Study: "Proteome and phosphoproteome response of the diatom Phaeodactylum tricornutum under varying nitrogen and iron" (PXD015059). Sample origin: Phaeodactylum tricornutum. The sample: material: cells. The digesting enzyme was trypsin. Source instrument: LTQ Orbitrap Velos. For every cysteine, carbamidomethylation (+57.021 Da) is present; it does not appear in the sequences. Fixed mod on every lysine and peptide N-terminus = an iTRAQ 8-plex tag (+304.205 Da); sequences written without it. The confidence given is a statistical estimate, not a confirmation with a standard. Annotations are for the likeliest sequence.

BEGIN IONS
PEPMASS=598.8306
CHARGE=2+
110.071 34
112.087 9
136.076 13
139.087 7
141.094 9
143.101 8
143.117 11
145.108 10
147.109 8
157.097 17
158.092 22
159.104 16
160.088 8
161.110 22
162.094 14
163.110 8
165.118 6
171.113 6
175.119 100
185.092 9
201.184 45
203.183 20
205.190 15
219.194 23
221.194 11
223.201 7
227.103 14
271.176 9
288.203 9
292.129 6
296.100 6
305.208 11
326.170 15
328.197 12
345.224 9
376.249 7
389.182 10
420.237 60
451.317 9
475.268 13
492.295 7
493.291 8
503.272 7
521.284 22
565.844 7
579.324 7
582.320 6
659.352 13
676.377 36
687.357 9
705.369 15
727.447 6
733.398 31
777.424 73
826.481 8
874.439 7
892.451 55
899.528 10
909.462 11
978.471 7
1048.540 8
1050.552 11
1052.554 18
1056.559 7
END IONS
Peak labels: {"y1+": 175.119, "y2+": 288.203, "y3+": 345.224, "y4+": 492.295, "y5+": 579.324, "y6+": 676.377, "y7+": 777.424, "b1+": 420.237, "b2+": 521.284, "b4+": 705.369, "b6+": 909.462, "y1-NH3+": 158.092, "y2-NH3+": 271.176, "y3-NH3+": 328.197, "y4-NH3+": 475.268, "y6-NH3+": 659.352, "b2-H2O+": 503.272, "b4-H2O+": 687.357, "a2+": 493.291, "GI-CO internal": 143.117, "PS-CO internal": 157.097, "GI internal": 171.113, "PS internal": 185.092, "SFG internal": 292.129, "PSFG internal": 389.182, "immonium R-NH3": 112.087}
Possible sequences: {"DTPSFGIR": "99%"}
Formula: C46[13C]7H85N14[15N]O16; Calculated mass: 1195.6504 Da; Explained intensity: 49%; Bond coverage: 7 of 7; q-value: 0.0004; Species: Phaeodactylum tricornutum; Neutral mass: 1195.647 Da; Residues the ladder does not order: none